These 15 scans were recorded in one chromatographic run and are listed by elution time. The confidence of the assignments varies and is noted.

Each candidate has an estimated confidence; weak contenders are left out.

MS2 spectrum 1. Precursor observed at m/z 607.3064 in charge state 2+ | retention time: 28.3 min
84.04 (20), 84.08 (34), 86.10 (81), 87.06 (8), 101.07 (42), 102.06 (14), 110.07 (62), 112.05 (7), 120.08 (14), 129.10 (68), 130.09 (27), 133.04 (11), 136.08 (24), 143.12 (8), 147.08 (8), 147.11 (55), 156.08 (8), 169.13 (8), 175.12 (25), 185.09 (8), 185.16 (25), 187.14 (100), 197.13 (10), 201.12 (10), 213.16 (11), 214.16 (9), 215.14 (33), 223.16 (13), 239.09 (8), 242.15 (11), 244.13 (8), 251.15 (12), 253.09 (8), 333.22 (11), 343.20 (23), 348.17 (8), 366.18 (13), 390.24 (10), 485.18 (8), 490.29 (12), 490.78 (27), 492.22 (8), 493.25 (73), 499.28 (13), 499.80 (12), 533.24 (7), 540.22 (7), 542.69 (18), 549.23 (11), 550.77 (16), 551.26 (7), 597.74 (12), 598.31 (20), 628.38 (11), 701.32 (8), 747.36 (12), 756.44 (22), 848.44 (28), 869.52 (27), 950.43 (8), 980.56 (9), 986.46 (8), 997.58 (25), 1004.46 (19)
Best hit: LDHGDTLESVK (0.99)
Mass error: -0.3 ppm | Cleavages seen: 5 of 10 | Cleavage: one end was not made by the enzyme | Stretches of unproven order: G4-E8, S9-V10
Labelled peaks:
mz,ion
147.11,y1
333.22,y3
848.44,y8
493.25,y9++
550.77,y10++
366.18,b3
129.10,y1-H2O
130.09,y1-NH3
348.17,b3-H2O
950.43,b9-H2O
201.12,a2
598.31,prec-H2O++
84.04,immonium E-H2O
84.08,immonium K-NH3
86.10,immonium L/I
102.06,immonium E
110.07,immonium H

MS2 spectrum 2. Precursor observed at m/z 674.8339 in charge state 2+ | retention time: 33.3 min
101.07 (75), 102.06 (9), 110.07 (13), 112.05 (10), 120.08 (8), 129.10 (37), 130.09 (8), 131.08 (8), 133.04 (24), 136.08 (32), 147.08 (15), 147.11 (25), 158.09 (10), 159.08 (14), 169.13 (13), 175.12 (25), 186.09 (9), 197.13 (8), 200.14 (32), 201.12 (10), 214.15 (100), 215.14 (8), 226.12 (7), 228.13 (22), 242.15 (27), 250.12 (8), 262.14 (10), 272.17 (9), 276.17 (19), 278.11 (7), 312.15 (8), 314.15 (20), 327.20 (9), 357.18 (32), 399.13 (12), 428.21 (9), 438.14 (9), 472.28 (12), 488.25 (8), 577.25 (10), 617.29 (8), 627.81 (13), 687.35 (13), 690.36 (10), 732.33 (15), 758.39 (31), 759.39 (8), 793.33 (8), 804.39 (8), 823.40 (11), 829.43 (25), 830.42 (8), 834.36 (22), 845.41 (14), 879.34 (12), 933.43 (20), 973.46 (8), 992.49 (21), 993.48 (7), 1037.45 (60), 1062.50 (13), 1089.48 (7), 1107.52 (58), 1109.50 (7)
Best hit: (cam)-AIDYAAQNGNVR (0.60) or anything else (0.40)
Labelled peaks:
mz,ion
175.12,y1
687.35,y6
758.39,y7
829.43,y8
992.49,y9
1107.52,y10
242.15,b2
357.18,b3
158.09,y1-NH3
101.07,a1
214.15,a2
314.15,internal-AQN
136.08,immonium Y

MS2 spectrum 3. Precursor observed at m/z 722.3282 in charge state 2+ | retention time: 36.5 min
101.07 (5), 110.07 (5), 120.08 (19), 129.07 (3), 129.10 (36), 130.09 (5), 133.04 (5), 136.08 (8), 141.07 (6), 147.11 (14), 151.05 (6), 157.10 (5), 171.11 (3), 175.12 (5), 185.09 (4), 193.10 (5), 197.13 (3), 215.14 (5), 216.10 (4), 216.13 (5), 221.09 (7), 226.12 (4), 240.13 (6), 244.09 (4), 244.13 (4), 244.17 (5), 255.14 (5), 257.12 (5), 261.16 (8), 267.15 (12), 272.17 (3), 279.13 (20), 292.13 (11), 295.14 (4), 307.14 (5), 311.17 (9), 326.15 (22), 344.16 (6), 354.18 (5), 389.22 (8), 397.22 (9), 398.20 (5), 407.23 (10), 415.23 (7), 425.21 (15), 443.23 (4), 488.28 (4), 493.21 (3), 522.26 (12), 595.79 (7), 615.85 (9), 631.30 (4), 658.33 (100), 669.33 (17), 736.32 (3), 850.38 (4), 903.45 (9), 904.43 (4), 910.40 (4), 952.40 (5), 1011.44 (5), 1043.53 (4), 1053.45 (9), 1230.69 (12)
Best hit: GYAVTSESGVGEC(cam)K (0.85) or anything else (0.15)
Mass error: +4.9 ppm | Cleavages seen: 8 of 13 | Cleavage: one end was not made by the enzyme | Stretches of unproven order: G1-Y2, S6-E7, S8-V10, G11-E12
Labelled peaks:
mz,ion
147.11,y1
307.14,y2
493.21,y4
736.32,y7
952.40,y9
1053.45,y10
221.09,b2
292.13,b3
129.10,y1-H2O
130.09,y1-NH3
193.10,a2
133.04,immonium C(cam)
136.08,immonium Y

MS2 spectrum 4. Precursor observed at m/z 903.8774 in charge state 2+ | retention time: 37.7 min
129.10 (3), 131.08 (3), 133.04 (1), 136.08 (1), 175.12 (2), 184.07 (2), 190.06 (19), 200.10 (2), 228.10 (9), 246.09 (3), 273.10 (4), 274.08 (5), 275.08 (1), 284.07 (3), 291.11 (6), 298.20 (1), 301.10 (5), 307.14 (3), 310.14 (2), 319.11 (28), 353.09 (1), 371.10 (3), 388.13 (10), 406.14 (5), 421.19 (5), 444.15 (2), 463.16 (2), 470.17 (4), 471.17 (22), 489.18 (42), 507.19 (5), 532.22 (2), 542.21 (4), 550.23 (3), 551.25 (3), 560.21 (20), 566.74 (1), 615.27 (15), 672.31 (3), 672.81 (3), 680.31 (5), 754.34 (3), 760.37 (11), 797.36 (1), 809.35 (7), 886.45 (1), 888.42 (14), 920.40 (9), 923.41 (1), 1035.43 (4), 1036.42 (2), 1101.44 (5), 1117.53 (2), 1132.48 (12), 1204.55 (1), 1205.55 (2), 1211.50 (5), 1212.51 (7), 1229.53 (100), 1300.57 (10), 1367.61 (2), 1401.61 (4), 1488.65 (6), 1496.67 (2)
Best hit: (cam)-C(cam)TSTAPPDC(cam)PIENC(cam)K (0.75) or anything else (0.25)
Labelled peaks:
mz,ion
307.14,y2
421.19,y3
550.23,y4
760.37,y6
920.40,y7
1132.48,y9
566.74,y9++
1229.53,y10
615.27,y10++
1300.57,y11
1401.61,y12
1488.65,y13
319.11,b2
406.14,b3
507.19,b4
129.10,y1-H2O
532.22,y4-H2O
1212.51,y10-NH3
301.10,b2-H2O
388.13,b3-H2O
489.18,b4-H2O
560.21,b5-H2O
190.06,a1
291.11,a2
275.08,internal-NC(cam)
310.14,internal-PPD
470.17,internal-PPDC(cam)
680.31,internal-PPDC(cam)PI
133.04,immonium C(cam)

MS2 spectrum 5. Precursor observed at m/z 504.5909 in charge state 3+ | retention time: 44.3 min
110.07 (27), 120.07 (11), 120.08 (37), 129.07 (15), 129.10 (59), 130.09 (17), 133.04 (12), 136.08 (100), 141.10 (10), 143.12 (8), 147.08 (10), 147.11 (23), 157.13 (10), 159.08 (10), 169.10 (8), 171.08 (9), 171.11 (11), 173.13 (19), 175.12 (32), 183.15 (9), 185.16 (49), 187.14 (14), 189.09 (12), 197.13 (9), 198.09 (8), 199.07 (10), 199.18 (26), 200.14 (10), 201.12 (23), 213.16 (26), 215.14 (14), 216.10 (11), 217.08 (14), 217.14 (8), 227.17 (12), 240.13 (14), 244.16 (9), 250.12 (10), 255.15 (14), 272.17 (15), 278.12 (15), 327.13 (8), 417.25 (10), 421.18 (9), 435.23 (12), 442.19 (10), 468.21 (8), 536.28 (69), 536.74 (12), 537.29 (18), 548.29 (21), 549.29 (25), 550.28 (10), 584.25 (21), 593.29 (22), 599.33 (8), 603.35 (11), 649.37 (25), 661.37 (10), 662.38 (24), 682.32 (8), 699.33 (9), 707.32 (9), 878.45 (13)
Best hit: EKPTQDYITYPR with an M+1 precursor (0.99)
Cleavages seen: 6 of 11 | Stretches of unproven order: E1-D6
Labelled peaks:
mz,ion
175.12,y1
272.17,y2
435.23,y3
536.28,y4
649.37,y5
699.33,b6
255.15,y2-NH3
240.13,b2-H2O
169.10,b3-H2O++
442.19,internal-PTQD
136.08,immonium Y

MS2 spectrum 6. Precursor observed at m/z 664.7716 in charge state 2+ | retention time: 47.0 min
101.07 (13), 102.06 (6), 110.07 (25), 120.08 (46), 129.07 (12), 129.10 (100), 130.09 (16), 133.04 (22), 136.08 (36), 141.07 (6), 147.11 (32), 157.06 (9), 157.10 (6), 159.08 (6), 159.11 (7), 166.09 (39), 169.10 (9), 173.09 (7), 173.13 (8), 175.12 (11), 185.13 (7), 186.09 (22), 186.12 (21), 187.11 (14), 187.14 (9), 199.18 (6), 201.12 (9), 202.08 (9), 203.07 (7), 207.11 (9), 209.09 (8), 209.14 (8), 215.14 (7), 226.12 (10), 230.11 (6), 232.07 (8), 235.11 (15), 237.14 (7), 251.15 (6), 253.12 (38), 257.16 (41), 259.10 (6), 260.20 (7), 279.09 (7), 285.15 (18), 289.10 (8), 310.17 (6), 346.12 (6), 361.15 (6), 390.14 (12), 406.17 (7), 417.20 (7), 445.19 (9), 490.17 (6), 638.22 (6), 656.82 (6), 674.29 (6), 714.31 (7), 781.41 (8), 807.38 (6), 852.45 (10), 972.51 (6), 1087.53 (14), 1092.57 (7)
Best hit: AGGVC(cam)TQC(cam)AGNSF (0.99)
Mass error: +0.1 ppm | Cleavages seen: 7 of 12 | Cleavage: one end was not made by the enzyme | Stretches of unproven order: A1-G2, T6-Q7, C8-N11
Labelled peaks:
mz,ion
166.09,y1
253.12,y2
129.07,b2
186.09,b3
285.15,b4
445.19,b5
674.29,b7
235.11,y2-H2O
406.17,y4-H2O
638.22,y6-NH3
101.07,a2
257.16,a4
259.10,internal-GNS
289.10,internal-C(cam)AG
361.15,internal-VC(cam)T
390.14,internal-C(cam)TQ
120.08,immonium F
133.04,immonium C(cam)

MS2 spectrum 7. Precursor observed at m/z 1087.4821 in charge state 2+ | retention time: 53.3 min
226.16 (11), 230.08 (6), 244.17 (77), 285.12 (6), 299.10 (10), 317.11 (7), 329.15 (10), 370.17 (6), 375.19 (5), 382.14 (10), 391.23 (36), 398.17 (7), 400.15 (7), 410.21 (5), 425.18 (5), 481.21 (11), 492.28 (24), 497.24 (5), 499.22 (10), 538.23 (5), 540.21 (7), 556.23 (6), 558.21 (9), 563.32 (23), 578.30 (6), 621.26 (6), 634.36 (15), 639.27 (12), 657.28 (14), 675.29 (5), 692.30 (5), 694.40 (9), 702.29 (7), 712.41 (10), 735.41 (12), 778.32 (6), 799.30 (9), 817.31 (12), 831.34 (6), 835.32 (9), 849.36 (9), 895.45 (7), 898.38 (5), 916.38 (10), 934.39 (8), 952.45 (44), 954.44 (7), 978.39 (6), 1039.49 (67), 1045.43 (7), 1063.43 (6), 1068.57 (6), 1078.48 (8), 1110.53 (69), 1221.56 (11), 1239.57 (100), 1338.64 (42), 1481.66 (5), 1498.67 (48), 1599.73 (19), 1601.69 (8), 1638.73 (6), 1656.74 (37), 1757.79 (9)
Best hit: VDGGSTGTC(cam)VEASGC(cam)TAATFPK with an M+1 precursor (0.99)
Cleavages seen: 16 of 21 | Stretches of unproven order: V1-G4, G14-C15, P21-K22
Labelled peaks:
mz,ion
244.17,y2
391.23,y3
492.28,y4
563.32,y5
634.36,y6
735.41,y7
952.45,y9
1039.49,y10
1110.53,y11
1239.57,y12
1338.64,y13
1498.67,y14
1599.73,y15
1656.74,y16
1757.79,y17
329.15,b4
675.29,b8
835.32,b9
934.39,b10
1063.43,b11
226.16,y2-H2O
1221.56,y12-H2O
1638.73,y16-H2O
398.17,b5-H2O
499.22,b6-H2O
556.23,b7-H2O
657.28,b8-H2O
817.31,b9-H2O
916.38,b10-H2O
1045.43,b11-H2O
1078.48,prec-NH3++
230.08,internal-DGG
317.11,internal-DGGS

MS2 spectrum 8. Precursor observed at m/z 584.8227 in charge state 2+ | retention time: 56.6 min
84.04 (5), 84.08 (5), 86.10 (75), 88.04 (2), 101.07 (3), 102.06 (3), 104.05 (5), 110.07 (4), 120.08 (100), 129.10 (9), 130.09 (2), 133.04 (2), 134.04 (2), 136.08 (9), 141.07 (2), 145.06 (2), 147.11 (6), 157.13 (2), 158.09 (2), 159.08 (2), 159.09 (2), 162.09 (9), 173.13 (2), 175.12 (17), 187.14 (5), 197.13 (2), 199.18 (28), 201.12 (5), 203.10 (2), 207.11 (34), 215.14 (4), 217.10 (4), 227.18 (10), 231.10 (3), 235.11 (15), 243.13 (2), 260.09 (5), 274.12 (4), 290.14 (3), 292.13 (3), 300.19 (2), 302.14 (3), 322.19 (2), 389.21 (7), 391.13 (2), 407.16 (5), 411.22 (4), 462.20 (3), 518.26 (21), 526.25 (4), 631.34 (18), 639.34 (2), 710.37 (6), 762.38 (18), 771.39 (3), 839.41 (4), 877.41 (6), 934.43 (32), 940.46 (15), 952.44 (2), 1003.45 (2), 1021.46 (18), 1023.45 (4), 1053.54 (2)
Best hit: ILTEAIDTYK with an M+2 precursor (0.99)
Cleavages seen: 8 of 9 | Stretches of unproven order: T8-Y9
Labelled peaks:
mz,ion
147.11,y1
411.22,y3
526.25,y4
639.34,y5
710.37,y6
839.41,y7
940.46,y8
1053.54,y9
227.18,b2
129.10,y1-H2O
130.09,y1-NH3
199.18,a2
302.14,internal-TEA
84.04,immonium E-H2O
84.08,immonium K-NH3
86.10,immonium L/I
88.04,immonium D
102.06,immonium E
136.08,immonium Y

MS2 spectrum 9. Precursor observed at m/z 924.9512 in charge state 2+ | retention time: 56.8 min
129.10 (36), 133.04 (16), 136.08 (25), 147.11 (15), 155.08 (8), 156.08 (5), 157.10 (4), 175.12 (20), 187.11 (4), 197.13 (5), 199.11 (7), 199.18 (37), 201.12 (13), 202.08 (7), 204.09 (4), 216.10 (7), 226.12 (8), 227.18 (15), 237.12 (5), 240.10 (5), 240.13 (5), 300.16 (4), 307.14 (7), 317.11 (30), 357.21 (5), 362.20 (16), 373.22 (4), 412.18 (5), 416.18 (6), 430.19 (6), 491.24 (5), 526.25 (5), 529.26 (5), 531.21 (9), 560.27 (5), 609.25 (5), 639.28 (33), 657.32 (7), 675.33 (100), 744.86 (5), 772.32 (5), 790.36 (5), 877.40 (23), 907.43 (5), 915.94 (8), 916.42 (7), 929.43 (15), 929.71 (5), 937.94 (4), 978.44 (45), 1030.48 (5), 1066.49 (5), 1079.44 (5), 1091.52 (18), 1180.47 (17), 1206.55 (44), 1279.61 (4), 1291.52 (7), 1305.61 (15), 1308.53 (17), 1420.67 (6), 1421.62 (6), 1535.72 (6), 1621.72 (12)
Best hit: LLSNDVDLTSDPSESQK with an M+1 precursor (0.99)
Cleavages seen: 12 of 16 | Stretches of unproven order: S3-N4, P12-S13, S15-Q16
Labelled peaks:
mz,ion
147.11,y1
362.20,y3
491.24,y4
675.33,y6
790.36,y7
877.40,y8
978.44,y9
1091.52,y10
1206.55,y11
1305.61,y12
1420.67,y13
1621.72,y15
227.18,b2
129.10,y1-H2O
560.27,y5-H2O
657.32,y6-H2O
430.19,y8-H2O++
526.25,b5-NH3
199.18,a2
915.94,prec-NH3++
201.12,internal-LS
202.08,internal-SN
216.10,internal-SQ
317.11,internal-SND
416.18,internal-SNDV

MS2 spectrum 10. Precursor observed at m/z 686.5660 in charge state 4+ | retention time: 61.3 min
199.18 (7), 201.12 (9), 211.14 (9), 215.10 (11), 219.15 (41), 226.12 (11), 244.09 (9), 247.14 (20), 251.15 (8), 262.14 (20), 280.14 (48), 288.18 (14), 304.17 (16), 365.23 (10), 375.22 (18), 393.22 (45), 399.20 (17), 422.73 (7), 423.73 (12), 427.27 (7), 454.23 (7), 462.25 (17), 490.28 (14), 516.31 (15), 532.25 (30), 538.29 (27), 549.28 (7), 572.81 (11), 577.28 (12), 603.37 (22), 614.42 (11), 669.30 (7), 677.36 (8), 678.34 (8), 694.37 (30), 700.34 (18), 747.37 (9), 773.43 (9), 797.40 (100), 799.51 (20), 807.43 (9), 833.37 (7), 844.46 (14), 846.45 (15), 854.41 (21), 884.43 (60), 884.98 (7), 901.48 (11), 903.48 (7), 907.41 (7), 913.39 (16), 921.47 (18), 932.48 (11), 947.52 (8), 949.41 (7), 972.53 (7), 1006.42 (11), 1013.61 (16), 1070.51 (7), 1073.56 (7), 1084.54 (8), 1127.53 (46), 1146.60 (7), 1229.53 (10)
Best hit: AAHIPIQDAC(cam)EGHLGC(cam)GTC(cam)GVYLDK with an M+1 precursor (0.99)
Cleavages seen: 13 of 24 | Stretches of unproven order: A1-H3, E11-L14, G15-T18, C19-V21, D24-K25
Labelled peaks:
mz,ion
262.14,y2
375.22,y3
538.29,y4
854.41,y7
1229.53,y11
833.37,y15++
913.39,y16++
1006.42,y18++
280.14,b3
393.22,b4
490.28,b5
603.37,b6
846.45,b8
423.73,b8++
677.36,y6-NH3
365.23,a4
454.23,internal-PIQD

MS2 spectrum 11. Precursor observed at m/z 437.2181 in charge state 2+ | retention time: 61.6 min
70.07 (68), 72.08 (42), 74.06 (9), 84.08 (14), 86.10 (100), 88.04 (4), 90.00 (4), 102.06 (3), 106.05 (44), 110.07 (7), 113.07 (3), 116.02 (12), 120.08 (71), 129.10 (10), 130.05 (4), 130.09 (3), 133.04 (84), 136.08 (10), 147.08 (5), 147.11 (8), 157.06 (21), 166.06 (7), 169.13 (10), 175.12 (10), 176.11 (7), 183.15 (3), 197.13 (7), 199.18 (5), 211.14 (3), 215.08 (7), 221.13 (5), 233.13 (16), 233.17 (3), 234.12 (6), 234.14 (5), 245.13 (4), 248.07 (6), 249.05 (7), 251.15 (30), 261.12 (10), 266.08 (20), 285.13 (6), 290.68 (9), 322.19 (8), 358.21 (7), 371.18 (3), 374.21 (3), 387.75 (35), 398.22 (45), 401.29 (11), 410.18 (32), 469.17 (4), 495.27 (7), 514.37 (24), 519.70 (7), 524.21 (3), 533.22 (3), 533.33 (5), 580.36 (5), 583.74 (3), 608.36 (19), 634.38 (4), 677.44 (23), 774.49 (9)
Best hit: IHFPLC(cam)S (0.95)
Mass error: +0.2 ppm | Cleavages seen: 5 of 6 | Cleavage: one end was not made by the enzyme | Stretches of unproven order: I1-H2
Labelled peaks:
mz,ion
106.05,y1
266.08,y2
251.15,b2
398.22,b3
495.27,b4
608.36,b5
88.04,y1-H2O
248.07,y2-H2O
580.36,a5
183.15,internal-PL-CO
211.14,internal-PL
245.13,internal-FP
285.13,internal-HF
358.21,internal-FPL
371.18,internal-PLC(cam)
70.07,immonium P
86.10,immonium L/I
110.07,immonium H
120.08,immonium F
133.04,immonium C(cam)

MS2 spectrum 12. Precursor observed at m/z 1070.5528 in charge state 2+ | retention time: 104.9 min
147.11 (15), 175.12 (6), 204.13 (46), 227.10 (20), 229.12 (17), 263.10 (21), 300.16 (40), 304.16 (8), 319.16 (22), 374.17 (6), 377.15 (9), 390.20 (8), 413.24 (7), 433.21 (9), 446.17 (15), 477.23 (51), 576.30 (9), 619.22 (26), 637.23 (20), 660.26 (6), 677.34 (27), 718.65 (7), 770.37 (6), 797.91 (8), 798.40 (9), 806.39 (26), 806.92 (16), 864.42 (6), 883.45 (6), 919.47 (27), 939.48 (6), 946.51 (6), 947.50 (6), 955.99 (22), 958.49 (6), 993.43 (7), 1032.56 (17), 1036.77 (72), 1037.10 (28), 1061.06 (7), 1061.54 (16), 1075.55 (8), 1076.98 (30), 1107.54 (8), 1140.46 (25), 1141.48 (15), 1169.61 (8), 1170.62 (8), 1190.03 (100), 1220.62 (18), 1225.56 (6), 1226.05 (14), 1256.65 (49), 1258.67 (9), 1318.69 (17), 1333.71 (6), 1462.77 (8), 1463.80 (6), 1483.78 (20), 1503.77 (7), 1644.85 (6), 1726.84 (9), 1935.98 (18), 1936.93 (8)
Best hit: IDALDQNISHLLETVSADGK with an M+1 precursor (0.99)
Cleavages seen: 17 of 19 | Stretches of unproven order: I1-D2, D5-Q6
Labelled peaks:
mz,ion
147.11,y1
204.13,y2
319.16,y3
390.20,y4
477.23,y5
576.30,y6
677.34,y7
806.39,y8
919.47,y9
1032.56,y10
1169.61,y11
1256.65,y12
1483.78,y14
1726.84,y16
955.99,y18++
229.12,b2
300.16,b3
413.24,b4
770.37,b7
883.45,b8
1107.54,b10
1220.62,b11
1333.71,b12
1462.77,b13
1935.98,b18
797.91,y15-NH3++
1644.85,b15-H2O
1061.06,prec-H2O++
1061.54,prec-NH3++
1170.62,y11 M+1

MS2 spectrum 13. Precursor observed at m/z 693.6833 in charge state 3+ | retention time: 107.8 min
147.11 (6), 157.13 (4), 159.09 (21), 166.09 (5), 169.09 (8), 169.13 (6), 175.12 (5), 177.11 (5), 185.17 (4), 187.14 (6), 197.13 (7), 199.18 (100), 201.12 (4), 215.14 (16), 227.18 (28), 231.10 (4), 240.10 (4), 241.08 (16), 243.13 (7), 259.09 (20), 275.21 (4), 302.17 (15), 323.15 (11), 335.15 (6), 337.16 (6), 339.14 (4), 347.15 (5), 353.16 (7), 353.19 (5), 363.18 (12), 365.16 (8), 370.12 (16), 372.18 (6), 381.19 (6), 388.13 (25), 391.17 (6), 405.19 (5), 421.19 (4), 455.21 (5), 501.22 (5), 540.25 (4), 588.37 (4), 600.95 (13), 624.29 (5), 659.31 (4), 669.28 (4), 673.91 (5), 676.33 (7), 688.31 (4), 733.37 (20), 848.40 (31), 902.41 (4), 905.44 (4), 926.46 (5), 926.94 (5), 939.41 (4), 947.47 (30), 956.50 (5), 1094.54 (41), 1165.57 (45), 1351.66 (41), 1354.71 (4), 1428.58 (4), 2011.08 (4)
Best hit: LIEEEIWAFVDAEEEKK with an M+1 precursor (0.99)
Cleavages seen: 9 of 16 | Stretches of unproven order: E3-I6, A12-E15
Labelled peaks:
mz,ion
147.11,y1
275.21,y2
733.37,y6
848.40,y7
947.47,y8
1094.54,y9
1165.57,y10
1351.66,y11
676.33,y11++
227.18,b2
199.18,a2
215.14,internal-IE-CO
231.10,internal-EE-CO
241.08,internal-EE-H2O
243.13,internal-IE
259.09,internal-EE
370.12,internal-EEE-H2O
372.18,internal-IEE
388.13,internal-EEE
405.19,internal-WAF
501.22,internal-IEEE
159.09,immonium W

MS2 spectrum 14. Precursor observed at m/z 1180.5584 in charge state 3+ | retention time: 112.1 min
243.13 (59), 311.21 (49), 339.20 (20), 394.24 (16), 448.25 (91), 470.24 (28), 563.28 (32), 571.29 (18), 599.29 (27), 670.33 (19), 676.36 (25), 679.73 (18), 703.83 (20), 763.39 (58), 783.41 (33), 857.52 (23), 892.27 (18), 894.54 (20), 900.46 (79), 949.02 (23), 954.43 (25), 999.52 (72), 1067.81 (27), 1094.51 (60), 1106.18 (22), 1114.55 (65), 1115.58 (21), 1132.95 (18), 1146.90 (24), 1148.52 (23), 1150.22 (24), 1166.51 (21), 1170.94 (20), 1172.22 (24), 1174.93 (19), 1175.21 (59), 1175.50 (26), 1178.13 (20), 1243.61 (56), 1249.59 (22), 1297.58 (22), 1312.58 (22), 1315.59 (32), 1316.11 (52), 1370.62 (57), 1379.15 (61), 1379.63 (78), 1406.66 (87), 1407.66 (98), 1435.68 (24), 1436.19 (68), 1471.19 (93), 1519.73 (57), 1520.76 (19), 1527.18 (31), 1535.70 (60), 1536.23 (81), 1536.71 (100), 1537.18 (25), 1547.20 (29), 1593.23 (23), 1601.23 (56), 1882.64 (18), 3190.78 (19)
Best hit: GPALMEAIQNQAEHC(cam)GAELLYEDVHSIDVSSR (0.99)
Mass error: +2.2 ppm | Cleavages seen: 16 of 31 | Stretches of unproven order: G1-L4, Q9-E18, V29-R32
Labelled peaks:
mz,ion
448.25,y4
563.28,y5
676.36,y6
763.39,y7
900.46,y8
999.52,y9
1114.55,y10
1243.61,y11
1406.66,y12
703.83,y12++
1519.73,y13
1379.15,y24++
1435.68,y25++
1471.19,y26++
1535.70,y27++
1601.23,y28++
339.20,b4
470.24,b5
599.29,b6
670.33,b7
783.41,b8
954.43,b18++
1249.59,y22-NH3++
1370.62,y24-NH3++
1527.18,y27-NH3++
311.21,a4
243.13,internal-EL
1407.66,y12 M+1
1436.19,y25++ M+1

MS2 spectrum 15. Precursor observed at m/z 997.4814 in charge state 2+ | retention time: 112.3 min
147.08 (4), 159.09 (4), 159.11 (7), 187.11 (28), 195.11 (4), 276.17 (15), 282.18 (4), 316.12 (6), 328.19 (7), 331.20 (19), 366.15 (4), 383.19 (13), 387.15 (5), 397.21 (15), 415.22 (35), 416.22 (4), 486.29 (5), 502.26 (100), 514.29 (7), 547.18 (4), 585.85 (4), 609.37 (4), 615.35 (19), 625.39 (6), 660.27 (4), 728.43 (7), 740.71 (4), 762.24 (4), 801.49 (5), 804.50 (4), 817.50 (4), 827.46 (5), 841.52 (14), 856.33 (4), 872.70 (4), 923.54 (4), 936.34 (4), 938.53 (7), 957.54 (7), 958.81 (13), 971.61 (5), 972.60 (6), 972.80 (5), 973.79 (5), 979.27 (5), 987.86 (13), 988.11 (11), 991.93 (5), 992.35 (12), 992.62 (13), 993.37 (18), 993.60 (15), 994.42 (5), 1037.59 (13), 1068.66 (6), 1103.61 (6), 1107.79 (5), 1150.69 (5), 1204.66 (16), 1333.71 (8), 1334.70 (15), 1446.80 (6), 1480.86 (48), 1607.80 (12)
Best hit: DAEAC(cam)LETFDLLIPETR with an M+1 precursor (0.99)
Cleavages seen: 11 of 16 | Stretches of unproven order: D1-E3, F9-D10, P14-E15, T16-R17
Labelled peaks:
mz,ion
276.17,y2
502.26,y4
615.35,y5
728.43,y6
841.52,y7
1103.61,y9
1204.66,y10
1333.71,y11
1446.80,y12
316.12,b3
387.15,b4
547.18,b5
660.27,b6
938.53,y8-H2O
1334.70,y11 M+1

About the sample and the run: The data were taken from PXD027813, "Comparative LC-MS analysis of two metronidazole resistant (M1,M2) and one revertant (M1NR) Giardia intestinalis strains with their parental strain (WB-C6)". Taxonomy: Giardia lamblia ATCC 50803. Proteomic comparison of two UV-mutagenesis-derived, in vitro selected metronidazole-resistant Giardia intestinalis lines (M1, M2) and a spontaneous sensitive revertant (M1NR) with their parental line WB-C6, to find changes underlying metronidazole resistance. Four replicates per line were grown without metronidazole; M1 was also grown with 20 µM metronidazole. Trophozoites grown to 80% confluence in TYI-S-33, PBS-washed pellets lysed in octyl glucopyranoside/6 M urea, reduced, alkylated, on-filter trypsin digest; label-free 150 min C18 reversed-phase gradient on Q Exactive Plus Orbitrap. Conditions of this sample: material: trophozoite cells; medium: TYI-S-33; strain: WB-C6; genotype: parental, metronidazole sensitive. Enzymatic digestion was performed using trypsin. Spectra were acquired by HCD fragmentation; the instrument was Q Exactive Plus.